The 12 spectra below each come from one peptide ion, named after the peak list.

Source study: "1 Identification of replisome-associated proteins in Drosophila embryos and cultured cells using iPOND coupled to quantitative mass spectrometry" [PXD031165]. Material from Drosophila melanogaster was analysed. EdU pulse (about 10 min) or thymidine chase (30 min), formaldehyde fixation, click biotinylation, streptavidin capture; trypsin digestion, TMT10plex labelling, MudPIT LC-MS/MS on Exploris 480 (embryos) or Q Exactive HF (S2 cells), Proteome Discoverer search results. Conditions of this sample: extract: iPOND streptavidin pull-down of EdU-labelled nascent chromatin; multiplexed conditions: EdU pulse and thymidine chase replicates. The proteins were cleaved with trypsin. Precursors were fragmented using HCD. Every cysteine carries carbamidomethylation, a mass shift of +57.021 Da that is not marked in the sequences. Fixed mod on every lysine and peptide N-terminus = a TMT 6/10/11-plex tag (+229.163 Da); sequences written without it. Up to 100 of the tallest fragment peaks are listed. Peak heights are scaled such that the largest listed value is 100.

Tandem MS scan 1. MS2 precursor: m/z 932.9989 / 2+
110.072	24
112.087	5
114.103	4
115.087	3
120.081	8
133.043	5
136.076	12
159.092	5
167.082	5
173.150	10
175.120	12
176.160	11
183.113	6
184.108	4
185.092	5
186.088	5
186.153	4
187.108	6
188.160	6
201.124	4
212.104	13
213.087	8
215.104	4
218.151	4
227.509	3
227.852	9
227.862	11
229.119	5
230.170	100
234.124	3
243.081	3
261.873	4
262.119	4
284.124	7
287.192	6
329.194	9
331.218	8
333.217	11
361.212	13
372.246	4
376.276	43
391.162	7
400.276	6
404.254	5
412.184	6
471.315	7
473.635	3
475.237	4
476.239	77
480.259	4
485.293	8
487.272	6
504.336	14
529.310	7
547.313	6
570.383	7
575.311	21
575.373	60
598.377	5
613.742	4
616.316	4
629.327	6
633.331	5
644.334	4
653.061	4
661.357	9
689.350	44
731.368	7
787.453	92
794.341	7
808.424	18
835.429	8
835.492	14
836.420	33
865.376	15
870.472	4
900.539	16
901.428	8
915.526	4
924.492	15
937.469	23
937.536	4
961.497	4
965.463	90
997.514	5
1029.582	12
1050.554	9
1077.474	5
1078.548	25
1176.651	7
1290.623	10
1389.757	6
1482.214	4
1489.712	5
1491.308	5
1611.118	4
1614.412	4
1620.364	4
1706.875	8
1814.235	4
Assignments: 376.276 -> y1, 504.336 -> y2, 575.373 -> y3, 787.453 -> y5, 900.539 -> y6, 1029.582 -> y7, 1176.651 -> y8, 1389.757 -> y10, 361.212 -> b1, 476.239 -> b2, 575.311 -> b3, 689.350 -> b4, 836.420 -> b5, 965.463 -> b6, 1078.548 -> b7, 1290.623 -> b9, 1489.712 -> b11, 333.217 -> a1, 547.313 -> a3, 661.357 -> a4, 808.424 -> a5, 937.469 -> a6, 1050.554 -> a7, 924.492 -> precursor-NH3++, 185.092 -> internal-PD-CO, 187.108 -> internal-DV-CO, 213.087 -> internal-PD, 215.104 -> internal-DV, 234.124 -> internal-NF-CO, 262.119 -> internal-NF, 284.124 -> internal-PDA, 391.162 -> internal-NFE, 412.184 -> internal-PDAQ, 120.081 -> Imm-F, 230.170 -> tag ion
Proposed peptides: {"MDVNFEIPDAQK": "very high"}
Molecular formula: C77[13C]8H135N17[15N]2O25S; Order not fixed by the main ion series: P8-D9

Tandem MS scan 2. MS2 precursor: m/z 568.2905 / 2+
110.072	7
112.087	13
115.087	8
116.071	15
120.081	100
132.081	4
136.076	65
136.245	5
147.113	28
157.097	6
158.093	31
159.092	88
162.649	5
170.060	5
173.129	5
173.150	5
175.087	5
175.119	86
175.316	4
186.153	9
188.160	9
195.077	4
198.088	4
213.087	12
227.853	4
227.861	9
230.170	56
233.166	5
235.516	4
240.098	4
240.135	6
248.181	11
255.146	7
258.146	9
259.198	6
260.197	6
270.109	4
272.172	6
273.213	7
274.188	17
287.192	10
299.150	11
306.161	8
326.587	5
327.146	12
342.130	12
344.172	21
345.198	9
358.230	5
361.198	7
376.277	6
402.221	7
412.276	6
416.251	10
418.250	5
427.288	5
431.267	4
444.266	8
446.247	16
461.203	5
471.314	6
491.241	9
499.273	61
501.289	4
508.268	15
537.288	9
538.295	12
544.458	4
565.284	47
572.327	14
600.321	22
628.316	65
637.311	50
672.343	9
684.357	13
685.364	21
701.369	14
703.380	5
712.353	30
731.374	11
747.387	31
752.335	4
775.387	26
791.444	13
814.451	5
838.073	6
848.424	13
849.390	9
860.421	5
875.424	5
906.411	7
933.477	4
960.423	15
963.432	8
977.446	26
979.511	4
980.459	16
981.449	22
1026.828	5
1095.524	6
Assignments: 175.119 -> y1, 361.198 -> y2, 508.268 -> y3, 637.311 -> y4, 752.335 -> y5, 849.390 -> y6, 287.192 -> b1, 499.273 -> b3, 628.316 -> b4, 775.387 -> b5, 158.093 -> y1-NH3, 344.172 -> y2-NH3, 491.241 -> y3-NH3, 259.198 -> a1, 600.321 -> a4, 747.387 -> a5, 342.130 -> internal-PDE, 112.087 -> Imm-R-NH3, 120.081 -> Imm-F, 159.092 -> Imm-W, 230.170 -> tag ion
Proposed peptides: {"GPDEFWR": "very high"}
Molecular formula: C50[13C]4H75N12[15N]O14; Order not fixed by the main ion series: none

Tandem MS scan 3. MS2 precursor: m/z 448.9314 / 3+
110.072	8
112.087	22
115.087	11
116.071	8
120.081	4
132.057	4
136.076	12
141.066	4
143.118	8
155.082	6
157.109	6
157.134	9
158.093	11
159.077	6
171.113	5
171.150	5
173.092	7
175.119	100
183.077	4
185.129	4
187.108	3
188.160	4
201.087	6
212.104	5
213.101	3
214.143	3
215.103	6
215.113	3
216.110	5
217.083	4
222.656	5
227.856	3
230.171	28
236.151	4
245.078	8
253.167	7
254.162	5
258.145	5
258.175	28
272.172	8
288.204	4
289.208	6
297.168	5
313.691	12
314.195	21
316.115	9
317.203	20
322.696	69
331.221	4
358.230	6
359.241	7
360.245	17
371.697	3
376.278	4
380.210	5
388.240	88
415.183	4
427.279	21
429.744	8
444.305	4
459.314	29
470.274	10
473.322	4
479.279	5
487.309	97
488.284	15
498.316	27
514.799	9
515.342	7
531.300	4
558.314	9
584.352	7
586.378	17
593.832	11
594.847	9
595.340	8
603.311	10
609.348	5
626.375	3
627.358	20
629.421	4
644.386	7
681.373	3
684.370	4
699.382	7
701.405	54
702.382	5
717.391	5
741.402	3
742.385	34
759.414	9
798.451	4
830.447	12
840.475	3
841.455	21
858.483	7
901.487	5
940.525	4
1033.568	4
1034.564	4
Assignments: 175.119 -> y1, 331.221 -> y2, 444.305 -> y3, 222.656 -> y3++, 515.342 -> y4, 258.175 -> y4++, 644.386 -> y5, 322.696 -> y5++, 759.414 -> y6, 380.210 -> y6++, 858.483 -> y7, 429.744 -> y7++, 479.279 -> y8++, 514.799 -> y9++, 317.203 -> b1, 388.240 -> b2, 487.309 -> b3, 586.378 -> b4, 701.405 -> b5, 830.447 -> b6, 901.487 -> b7, 157.109 -> y1-H2O, 158.093 -> y1-NH3, 314.195 -> y2-NH3, 427.279 -> y3-NH3, 214.143 -> y3-NH3++, 498.316 -> y4-NH3, 626.375 -> y5-H2O, 627.358 -> y5-NH3, 313.691 -> y5-H2O++, 741.402 -> y6-H2O, 742.385 -> y6-NH3, 371.697 -> y6-NH3++, 840.475 -> y7-H2O, 841.455 -> y7-NH3, 940.525 -> y8-NH3, 470.274 -> y8-H2O++, 289.208 -> a1, 360.245 -> a2, 459.314 -> a3, 143.118 -> internal-AV-CO, 157.134 -> internal-AI-CO, 171.113 -> internal-AV, 173.092 -> internal-EA-CO, 183.077 -> internal-EA-H2O, 185.129 -> internal-AI, 187.108 -> internal-VD-CO, 201.087 -> internal-EA, 215.103 -> internal-VD, 217.083 -> internal-DE-CO, 245.078 -> internal-DE, 316.115 -> internal-DEA, 415.183 -> internal-VDEA, 112.087 -> Imm-R-NH3, 230.171 -> tag ion
Proposed peptides: {"SAVVDEAIRR": "very high"}
Molecular formula: C54[13C]4H102N17[15N]O18; Order not fixed by the main ion series: none

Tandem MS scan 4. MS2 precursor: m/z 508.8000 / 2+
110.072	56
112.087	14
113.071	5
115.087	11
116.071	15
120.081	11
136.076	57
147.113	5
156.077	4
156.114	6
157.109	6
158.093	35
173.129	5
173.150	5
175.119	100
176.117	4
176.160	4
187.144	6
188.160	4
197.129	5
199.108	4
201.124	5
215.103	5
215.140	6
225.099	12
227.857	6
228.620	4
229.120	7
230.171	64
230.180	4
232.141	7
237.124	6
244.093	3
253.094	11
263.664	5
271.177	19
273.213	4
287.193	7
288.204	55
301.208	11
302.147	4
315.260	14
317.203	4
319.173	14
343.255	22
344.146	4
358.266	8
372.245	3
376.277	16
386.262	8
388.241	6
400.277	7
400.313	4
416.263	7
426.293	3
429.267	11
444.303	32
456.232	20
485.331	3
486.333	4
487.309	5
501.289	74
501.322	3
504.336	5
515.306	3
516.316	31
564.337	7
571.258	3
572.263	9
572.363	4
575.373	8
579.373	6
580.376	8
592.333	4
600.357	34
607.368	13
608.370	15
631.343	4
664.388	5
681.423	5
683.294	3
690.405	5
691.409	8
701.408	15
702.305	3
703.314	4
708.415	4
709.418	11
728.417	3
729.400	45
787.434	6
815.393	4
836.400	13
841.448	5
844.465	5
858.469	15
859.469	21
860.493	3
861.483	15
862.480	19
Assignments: 175.119 -> y1, 288.204 -> y2, 516.316 -> y4, 631.343 -> y5, 287.193 -> b1, 386.262 -> b2, 501.289 -> b3, 600.357 -> b4, 729.400 -> b5, 157.109 -> y1-H2O, 158.093 -> y1-NH3, 271.177 -> y2-NH3, 358.266 -> a2, 572.363 -> a4, 701.408 -> a5, 344.146 -> internal-DVE, 112.087 -> Imm-R-NH3, 230.171 -> tag ion
Proposed peptides: {"GVDVELR": "very high"}
Molecular formula: C41[13C]4H78N11[15N]O14; Order not fixed by the main ion series: none

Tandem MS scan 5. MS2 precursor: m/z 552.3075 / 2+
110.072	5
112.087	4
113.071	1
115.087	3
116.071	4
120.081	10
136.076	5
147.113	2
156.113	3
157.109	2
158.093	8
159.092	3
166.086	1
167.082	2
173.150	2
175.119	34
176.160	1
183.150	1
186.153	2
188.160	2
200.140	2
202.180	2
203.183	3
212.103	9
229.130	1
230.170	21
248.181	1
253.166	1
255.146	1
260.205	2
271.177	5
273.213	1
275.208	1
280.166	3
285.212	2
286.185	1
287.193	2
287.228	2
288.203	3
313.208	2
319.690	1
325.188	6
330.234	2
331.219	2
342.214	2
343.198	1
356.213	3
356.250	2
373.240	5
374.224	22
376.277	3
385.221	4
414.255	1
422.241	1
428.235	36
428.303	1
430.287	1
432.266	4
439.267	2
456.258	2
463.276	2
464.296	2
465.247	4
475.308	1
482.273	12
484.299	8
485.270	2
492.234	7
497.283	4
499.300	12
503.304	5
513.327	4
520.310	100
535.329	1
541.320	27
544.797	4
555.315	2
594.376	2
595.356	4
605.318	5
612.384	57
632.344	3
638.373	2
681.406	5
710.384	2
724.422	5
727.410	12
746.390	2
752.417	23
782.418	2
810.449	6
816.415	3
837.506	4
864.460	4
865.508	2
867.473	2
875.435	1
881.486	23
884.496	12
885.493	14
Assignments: 175.119 -> y1, 288.203 -> y2, 499.300 -> y4, 612.384 -> y5, 727.410 -> y6, 492.234 -> b2, 605.318 -> b3, 816.415 -> b5, 157.109 -> y1-H2O, 158.093 -> y1-NH3, 271.177 -> y2-NH3, 385.221 -> y3-NH3, 482.273 -> y4-NH3, 595.356 -> y5-NH3, 710.384 -> y6-NH3, 428.235 -> b2-CH4SO, 541.320 -> b3-CH4SO, 638.373 -> b4-CH4SO, 752.417 -> b5-CH4SO, 520.310 -> precursor-CH4SO++, 325.188 -> internal-LPN, 112.087 -> Imm-R-NH3, 230.170 -> tag ion
Proposed peptides: {"M(ox)DLPNLR": "very high"}
Molecular formula: C44[13C]4H83N12[15N]O14S; Order not fixed by the main ion series: P4-N5

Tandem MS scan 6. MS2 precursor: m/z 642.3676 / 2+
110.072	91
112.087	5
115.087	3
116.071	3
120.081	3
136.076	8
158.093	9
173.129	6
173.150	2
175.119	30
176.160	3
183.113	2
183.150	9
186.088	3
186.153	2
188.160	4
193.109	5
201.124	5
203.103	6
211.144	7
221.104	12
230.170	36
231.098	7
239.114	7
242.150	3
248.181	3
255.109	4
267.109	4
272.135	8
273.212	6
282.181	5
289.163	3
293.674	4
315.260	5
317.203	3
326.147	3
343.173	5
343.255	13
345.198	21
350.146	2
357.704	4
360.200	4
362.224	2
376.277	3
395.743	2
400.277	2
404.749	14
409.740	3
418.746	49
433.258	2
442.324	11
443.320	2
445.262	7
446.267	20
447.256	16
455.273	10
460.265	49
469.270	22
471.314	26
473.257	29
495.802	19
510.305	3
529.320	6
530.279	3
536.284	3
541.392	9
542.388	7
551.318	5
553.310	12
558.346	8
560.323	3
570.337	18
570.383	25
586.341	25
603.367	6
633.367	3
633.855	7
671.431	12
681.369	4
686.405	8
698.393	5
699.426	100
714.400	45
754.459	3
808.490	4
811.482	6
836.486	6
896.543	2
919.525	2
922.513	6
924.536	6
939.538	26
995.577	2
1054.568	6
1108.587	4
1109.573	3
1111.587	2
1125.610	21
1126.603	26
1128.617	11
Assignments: 175.119 -> y1, 289.163 -> y2, 360.200 -> y3, 570.337 -> y5, 698.393 -> y6, 811.482 -> y7, 939.538 -> y8, 345.198 -> b1, 473.257 -> b2, 586.341 -> b3, 714.400 -> b4, 924.536 -> b6, 995.577 -> b7, 158.093 -> y1-NH3, 272.135 -> y2-NH3, 343.173 -> y3-NH3, 455.273 -> y4-H2O, 553.310 -> y5-NH3, 681.369 -> y6-NH3, 922.513 -> y8-NH3, 317.203 -> a1, 445.262 -> a2, 558.346 -> a3, 686.405 -> a4, 896.543 -> a6, 633.367 -> precursor-H2O++, 633.855 -> precursor-NH3++, 282.181 -> internal-PLA, 112.087 -> Imm-R-NH3, 230.170 -> tag ion
Proposed peptides: {"DQLQPLANR": "very high"}
Molecular formula: C52[13C]4H95N16[15N]O17; Order not fixed by the main ion series: P5-L6

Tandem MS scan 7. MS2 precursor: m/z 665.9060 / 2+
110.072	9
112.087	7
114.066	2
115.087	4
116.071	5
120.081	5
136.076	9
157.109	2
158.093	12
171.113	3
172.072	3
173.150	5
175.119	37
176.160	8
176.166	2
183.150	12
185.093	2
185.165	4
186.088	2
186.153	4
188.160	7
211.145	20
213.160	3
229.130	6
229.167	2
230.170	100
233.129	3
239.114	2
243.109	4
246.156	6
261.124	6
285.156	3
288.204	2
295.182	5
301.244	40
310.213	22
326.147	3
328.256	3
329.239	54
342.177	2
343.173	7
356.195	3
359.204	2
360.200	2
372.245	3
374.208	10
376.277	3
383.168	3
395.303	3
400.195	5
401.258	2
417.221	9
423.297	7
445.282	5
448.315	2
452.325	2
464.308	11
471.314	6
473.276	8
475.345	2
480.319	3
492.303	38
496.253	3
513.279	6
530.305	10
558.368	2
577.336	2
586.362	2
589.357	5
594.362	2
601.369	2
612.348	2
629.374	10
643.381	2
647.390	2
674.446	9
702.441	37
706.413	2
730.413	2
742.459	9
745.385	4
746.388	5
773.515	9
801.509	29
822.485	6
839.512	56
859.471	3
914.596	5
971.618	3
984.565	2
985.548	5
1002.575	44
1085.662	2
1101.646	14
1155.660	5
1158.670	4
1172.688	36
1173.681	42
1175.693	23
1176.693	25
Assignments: 175.119 -> y1, 246.156 -> y2, 360.200 -> y3, 417.221 -> y4, 530.305 -> y5, 629.374 -> y6, 742.459 -> y7, 839.512 -> y8, 1002.575 -> y9, 329.239 -> b1, 492.303 -> b2, 589.357 -> b3, 702.441 -> b4, 801.509 -> b5, 914.596 -> b6, 971.618 -> b7, 1085.662 -> b8, 157.109 -> y1-H2O, 158.093 -> y1-NH3, 229.130 -> y2-NH3, 343.173 -> y3-NH3, 400.195 -> y4-NH3, 513.279 -> y5-NH3, 612.348 -> y6-NH3, 822.485 -> y8-NH3, 985.548 -> y9-NH3, 301.244 -> a1, 464.308 -> a2, 674.446 -> a4, 773.515 -> a5, 171.113 -> internal-IG, 172.072 -> internal-GN, 183.150 -> internal-PL-CO, 185.165 -> internal-LV-CO, 186.088 -> internal-NA, 211.145 -> internal-PL, 213.160 -> internal-LV, 233.129 -> internal-YP-CO, 243.109 -> internal-GNA, 261.124 -> internal-YP, 285.156 -> internal-IGN, 310.213 -> internal-PLV, 356.195 -> internal-IGNA, 374.208 -> internal-YPL, 423.297 -> internal-PLVI, 473.276 -> internal-YPLV, 480.319 -> internal-PLVIG, 594.362 -> internal-PLVIGN, 112.087 -> Imm-R-NH3, 136.076 -> Imm-Y, 230.170 -> tag ion
Proposed peptides: {"VYPLVIGNAR": "very high"}
Molecular formula: C59[13C]4H104N15[15N]O15; Order not fixed by the main ion series: none

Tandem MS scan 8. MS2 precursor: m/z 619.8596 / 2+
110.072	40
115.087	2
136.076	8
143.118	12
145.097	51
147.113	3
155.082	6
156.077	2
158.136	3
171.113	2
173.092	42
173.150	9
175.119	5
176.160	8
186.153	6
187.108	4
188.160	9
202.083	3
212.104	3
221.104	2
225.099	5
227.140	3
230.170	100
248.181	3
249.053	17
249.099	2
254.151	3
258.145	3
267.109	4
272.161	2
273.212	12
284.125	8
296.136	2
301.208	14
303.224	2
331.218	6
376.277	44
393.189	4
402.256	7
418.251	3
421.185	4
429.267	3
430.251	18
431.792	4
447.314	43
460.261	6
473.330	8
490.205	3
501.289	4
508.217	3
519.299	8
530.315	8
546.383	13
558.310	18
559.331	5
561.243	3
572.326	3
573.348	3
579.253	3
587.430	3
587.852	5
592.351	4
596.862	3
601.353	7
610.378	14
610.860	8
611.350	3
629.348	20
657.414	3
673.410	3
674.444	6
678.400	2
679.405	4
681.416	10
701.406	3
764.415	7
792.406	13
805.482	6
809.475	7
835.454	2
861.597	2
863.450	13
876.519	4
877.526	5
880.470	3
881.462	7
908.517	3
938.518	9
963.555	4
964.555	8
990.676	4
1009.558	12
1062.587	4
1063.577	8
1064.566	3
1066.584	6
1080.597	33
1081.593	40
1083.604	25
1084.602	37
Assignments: 376.277 -> y1, 447.314 -> y2, 610.378 -> y3, 681.416 -> y4, 809.475 -> y5, 938.518 -> y6, 301.208 -> b1, 430.251 -> b2, 558.310 -> b3, 629.348 -> b4, 792.406 -> b5, 863.450 -> b6, 273.212 -> a1, 402.256 -> a2, 530.315 -> a3, 601.353 -> a4, 764.415 -> a5, 835.454 -> a6, 610.860 -> precursor-H2O++, 611.350 -> precursor-NH3++, 136.076 -> Imm-Y, 230.170 -> tag ion
Proposed peptides: {"AEQAYAK": "very high"}
Molecular formula: C50[13C]8H93N11[15N]2O16; Order not fixed by the main ion series: none

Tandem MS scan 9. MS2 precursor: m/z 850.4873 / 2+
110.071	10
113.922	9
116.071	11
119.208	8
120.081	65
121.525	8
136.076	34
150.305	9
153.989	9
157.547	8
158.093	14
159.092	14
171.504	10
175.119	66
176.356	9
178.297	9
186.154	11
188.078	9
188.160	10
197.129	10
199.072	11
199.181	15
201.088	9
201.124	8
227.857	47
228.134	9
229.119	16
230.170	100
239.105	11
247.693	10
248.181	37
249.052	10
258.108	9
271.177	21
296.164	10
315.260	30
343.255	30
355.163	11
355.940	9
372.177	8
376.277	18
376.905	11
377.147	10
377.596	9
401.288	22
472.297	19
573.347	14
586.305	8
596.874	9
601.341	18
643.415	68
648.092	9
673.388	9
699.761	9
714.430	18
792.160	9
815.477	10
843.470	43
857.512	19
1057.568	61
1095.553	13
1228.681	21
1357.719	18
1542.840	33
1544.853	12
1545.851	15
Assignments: 175.119 -> y1, 401.288 -> y3, 643.415 -> y5, 857.512 -> y7, 1228.681 -> y10, 1357.719 -> y11, 343.255 -> b1, 472.297 -> b2, 601.341 -> b3, 714.430 -> b4, 843.470 -> b5, 1057.568 -> b7, 158.093 -> y1-NH3, 271.177 -> y2-NH3, 315.260 -> a1, 573.347 -> a3, 815.477 -> a5, 372.177 -> internal-EEL, 230.170 -> tag ion
Proposed peptides: {"IEELEVDLELLR": "very high"}
Molecular formula: C73[13C]4H131N16[15N]O25; Order not fixed by the main ion series: V6-D7, L8-E9

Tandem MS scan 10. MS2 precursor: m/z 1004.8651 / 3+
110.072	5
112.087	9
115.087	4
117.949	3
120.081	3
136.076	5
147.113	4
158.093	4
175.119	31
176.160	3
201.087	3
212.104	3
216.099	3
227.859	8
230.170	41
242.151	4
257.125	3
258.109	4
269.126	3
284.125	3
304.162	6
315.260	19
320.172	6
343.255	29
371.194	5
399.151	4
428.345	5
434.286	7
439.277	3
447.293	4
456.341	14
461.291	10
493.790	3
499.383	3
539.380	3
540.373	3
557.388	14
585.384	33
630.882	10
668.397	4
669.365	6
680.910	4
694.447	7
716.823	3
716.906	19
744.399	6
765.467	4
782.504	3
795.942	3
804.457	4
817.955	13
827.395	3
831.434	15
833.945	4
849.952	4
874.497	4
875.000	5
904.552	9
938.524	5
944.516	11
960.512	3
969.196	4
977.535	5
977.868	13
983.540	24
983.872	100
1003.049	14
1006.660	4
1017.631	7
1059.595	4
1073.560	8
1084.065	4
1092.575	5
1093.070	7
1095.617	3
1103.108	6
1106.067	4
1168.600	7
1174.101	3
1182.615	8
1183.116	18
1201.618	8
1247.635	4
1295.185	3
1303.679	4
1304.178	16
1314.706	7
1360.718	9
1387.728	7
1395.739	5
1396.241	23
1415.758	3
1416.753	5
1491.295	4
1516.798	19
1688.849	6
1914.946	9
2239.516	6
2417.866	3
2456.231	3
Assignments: 175.119 -> y1, 304.162 -> y2, 744.399 -> y6, 831.434 -> y7, 944.516 -> y8, 1073.560 -> y9, 1201.618 -> y10, 1314.706 -> y11, 1415.758 -> y12, 1516.798 -> y13, 1688.849 -> y15, 1914.946 -> y17, 1092.575 -> y19++, 343.255 -> b1, 456.341 -> b2, 585.384 -> b3, 849.952 -> b13++, 158.093 -> y1-NH3, 1084.065 -> y19-NH3++, 315.260 -> a1, 428.345 -> a2, 557.388 -> a3, 983.540 -> precursor-CH4SO+++, 284.125 -> internal-PEG, 371.194 -> internal-LQE, 399.151 -> internal-PEGD, 112.087 -> Imm-R-NH3, 230.170 -> tag ion, 1093.070 -> y19++ isotope, 1416.753 -> y12 isotope
Proposed peptides: {"ILEPM(ox)RLPEGDTTLQEISQQLAER": "very high"}
Molecular formula: C126[13C]4H219N34[15N]O44S; Order not fixed by the main ion series: P4-M5, R6-L7, P8-E9, G10-D11, Q19-A22

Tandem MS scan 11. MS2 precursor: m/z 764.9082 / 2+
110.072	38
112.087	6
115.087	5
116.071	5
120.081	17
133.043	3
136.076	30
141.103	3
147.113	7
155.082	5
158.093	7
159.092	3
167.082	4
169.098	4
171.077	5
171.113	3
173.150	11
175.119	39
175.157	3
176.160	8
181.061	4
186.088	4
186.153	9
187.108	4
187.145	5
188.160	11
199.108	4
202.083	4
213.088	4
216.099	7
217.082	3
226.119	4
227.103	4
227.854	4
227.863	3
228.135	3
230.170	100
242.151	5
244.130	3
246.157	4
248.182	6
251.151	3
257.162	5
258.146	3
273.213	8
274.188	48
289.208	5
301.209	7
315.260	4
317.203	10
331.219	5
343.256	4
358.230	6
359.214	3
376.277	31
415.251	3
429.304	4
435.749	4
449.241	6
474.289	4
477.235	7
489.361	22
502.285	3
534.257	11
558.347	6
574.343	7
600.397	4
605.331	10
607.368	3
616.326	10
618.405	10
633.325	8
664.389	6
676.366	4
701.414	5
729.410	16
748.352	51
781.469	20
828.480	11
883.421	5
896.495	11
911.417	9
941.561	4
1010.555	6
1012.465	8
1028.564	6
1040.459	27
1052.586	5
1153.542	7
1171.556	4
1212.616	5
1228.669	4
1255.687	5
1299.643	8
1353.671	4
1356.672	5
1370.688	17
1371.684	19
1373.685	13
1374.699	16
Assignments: 376.277 -> y1, 489.361 -> y2, 618.405 -> y3, 781.469 -> y4, 896.495 -> y5, 1052.586 -> y7, 1212.616 -> y8, 317.203 -> b1, 477.235 -> b2, 534.257 -> b3, 633.325 -> b4, 748.352 -> b5, 911.417 -> b6, 1040.459 -> b7, 1153.542 -> b8, 600.397 -> y3-H2O, 289.208 -> a1, 449.241 -> a2, 605.331 -> a4, 883.421 -> a6, 1012.465 -> a7, 133.043 -> Imm-C(cam), 136.076 -> Imm-Y, 230.170 -> tag ion
Proposed peptides: {"SCGVDYELK": "very high"}
Molecular formula: C61[13C]8H111N13[15N]2O21S; Order not fixed by the main ion series: none

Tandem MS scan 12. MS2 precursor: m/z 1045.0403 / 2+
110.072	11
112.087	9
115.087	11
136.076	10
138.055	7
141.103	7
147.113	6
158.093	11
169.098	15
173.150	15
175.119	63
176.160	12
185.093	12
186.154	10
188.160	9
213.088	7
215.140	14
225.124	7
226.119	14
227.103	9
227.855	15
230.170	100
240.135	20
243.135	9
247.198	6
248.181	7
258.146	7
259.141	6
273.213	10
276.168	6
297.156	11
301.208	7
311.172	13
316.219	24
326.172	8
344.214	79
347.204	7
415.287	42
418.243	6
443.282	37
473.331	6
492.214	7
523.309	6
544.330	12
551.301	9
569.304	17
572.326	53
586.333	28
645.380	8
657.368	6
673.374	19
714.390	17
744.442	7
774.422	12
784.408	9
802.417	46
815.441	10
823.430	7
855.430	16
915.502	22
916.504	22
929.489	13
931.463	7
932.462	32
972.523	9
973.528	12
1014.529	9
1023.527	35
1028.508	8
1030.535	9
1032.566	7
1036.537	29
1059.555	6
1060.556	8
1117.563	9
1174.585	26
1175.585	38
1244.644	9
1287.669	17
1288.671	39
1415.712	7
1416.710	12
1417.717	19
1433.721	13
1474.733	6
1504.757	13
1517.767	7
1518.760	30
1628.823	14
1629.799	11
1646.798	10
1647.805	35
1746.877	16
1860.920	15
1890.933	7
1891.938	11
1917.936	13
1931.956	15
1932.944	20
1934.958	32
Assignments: 175.119 -> y1, 276.168 -> y2, 347.204 -> y3, 418.243 -> y4, 586.333 -> y6, 657.368 -> y7, 714.390 -> y8, 815.441 -> y9, 929.489 -> y10, 1030.535 -> y11, 1117.563 -> y12, 1174.585 -> y13, 1287.669 -> y14, 1416.710 -> y15, 1517.767 -> y16, 1646.798 -> y17, 344.214 -> b1, 443.282 -> b2, 572.326 -> b3, 673.374 -> b4, 802.417 -> b5, 915.502 -> b6, 972.523 -> b7, 1059.555 -> b8, 158.093 -> y1-NH3, 259.141 -> y2-NH3, 569.304 -> y6-NH3, 784.408 -> b5-H2O, 316.219 -> a1, 415.287 -> a2, 544.330 -> a3, 645.380 -> a4, 774.422 -> a5, 1036.537 -> precursor-NH3++, 141.103 -> internal-AP-CO, 169.098 -> internal-AP, 215.140 -> internal-EL-CO, 225.124 -> internal-EL-H2O, 226.119 -> internal-GAP, 240.135 -> internal-APA, 243.135 -> internal-EL, 258.146 -> internal-LGS, 297.156 -> internal-GAPA, 311.172 -> internal-APAA, 112.087 -> Imm-R-NH3, 230.170 -> tag ion, 916.504 -> b6 isotope, 1060.556 -> b8 isotope, 1417.717 -> y15 isotope
Proposed peptides: {"NVETELGSTNTGAPAAATR": "very high"}
Molecular formula: C83[13C]4H146N25[15N]O33; Order not fixed by the main ion series: P14-A15